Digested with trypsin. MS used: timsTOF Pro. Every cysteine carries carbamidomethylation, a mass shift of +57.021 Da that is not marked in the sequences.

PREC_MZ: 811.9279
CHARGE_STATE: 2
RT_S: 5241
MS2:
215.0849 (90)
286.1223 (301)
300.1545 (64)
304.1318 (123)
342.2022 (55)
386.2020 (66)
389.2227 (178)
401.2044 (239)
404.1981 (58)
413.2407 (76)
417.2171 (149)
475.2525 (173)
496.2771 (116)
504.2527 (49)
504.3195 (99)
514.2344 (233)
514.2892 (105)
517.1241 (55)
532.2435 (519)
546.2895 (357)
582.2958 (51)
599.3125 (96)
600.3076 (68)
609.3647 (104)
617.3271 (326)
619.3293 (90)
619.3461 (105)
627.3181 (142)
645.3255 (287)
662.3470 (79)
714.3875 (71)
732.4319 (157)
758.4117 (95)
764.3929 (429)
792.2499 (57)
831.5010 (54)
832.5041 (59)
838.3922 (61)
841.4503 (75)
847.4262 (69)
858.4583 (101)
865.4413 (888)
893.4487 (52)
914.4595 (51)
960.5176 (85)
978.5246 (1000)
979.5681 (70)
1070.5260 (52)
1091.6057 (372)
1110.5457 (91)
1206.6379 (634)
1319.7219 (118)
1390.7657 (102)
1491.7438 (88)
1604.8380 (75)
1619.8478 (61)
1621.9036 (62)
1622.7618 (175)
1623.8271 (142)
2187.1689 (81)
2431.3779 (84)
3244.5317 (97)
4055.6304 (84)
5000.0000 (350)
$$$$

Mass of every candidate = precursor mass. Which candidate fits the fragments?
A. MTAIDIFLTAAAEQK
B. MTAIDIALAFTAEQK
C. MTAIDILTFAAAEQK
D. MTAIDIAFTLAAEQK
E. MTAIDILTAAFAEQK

Option: C; peptide: MTAIDILTFAAAEQK. b and y ion matches: 12 for A, 10 for B, 15 for C, 11 for D and 13 for E.

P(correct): 99%
Fragment assignments: 215.08 (b2-H2O) | 286.12 (b3-H2O) | 300.15 (int(AID)) | 304.13 (b3) | 342.20 (int(IDI)) | 386.20 (y3-H2O) | 389.22 (a4) | 401.20 (int(TAID)) | 413.24 (int(AIDI)) | 417.22 (b4) | 475.25 (y4) | 504.25 (a5) | 514.23 (b5-H2O) | 532.24 (b5) | 546.29 (y5) | 599.31 (y6-H2O) | 617.33 (y6) | 627.32 (b6-H2O) | 645.33 (b6) | 758.41 (b7) | 764.39 (y7) | 841.45 (b8-H2O) | 847.43 (y8-H2O) | 865.44 (y8) | 960.52 (y9-H2O) | 978.52 (y9) | 1091.61 (y10) | 1206.64 (y11) | 1319.72 (y12) | 1390.77 (y13)